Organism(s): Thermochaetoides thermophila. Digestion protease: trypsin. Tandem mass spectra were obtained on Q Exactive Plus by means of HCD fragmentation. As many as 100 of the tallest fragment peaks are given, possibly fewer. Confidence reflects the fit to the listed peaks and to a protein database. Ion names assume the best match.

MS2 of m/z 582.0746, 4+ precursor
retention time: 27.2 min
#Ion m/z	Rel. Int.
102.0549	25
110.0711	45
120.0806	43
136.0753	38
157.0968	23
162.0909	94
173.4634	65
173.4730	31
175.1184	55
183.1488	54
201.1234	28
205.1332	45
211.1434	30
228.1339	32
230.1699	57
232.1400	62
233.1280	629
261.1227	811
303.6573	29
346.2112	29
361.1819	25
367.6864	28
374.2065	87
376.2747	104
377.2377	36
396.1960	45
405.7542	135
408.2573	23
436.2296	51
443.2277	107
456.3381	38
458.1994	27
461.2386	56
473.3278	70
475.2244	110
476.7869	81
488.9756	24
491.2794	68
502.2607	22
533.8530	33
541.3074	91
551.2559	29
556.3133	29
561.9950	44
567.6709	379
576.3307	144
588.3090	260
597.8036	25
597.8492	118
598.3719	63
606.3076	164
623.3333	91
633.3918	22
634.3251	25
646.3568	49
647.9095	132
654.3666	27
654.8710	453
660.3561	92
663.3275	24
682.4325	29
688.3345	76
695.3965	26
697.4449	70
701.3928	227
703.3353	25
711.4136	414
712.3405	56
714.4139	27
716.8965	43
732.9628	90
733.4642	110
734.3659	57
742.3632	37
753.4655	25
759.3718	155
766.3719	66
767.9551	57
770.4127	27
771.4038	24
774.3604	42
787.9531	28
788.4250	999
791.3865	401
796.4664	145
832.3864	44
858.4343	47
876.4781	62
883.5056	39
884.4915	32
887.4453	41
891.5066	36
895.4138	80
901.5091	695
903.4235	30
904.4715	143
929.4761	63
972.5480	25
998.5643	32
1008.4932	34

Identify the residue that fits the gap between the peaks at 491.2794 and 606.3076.
For a gap of 115.0282, the match is aspartate (D), with residue mass 115.0269.

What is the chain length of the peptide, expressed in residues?
Peptide length = 15 residues.

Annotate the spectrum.
y1 +K[TMT6plex]	376.2747
y2 +P	473.3278
y4²⁺ +WR	408.2573
y5²⁺ +H	476.7869
y6²⁺ +E	541.3074
y7²⁺ +I	597.8492
y8²⁺ +N	654.8710
y9²⁺ +L	711.4136
y10²⁺ +L	767.9551
y11²⁺ +G	796.4664
b1 +[TMT6plex]-F	377.2377
b2 +N	491.2794
b3 +D	606.3076
b4 +Q	734.3659
b5 +G	791.3865
b6 +L	904.4715
y8-NH3²⁺	646.3568
y11-NH3²⁺	787.9531
b5-NH3	774.3604
b6-NH3	887.4453
a6	876.4781
Imm-E	102.0549
Imm-H	110.0711
Imm-F	120.0806
cleaved tag	230.1699

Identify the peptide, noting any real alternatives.
[TMT6plex]-FNDQGLLNIEHWRPK[TMT6plex] (prob. 99%)

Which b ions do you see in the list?
b1, b2, b3, b4, b5 and b6.

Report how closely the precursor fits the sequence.
The mass error is -4.4 ppm, as the calculated m/z is 582.0772.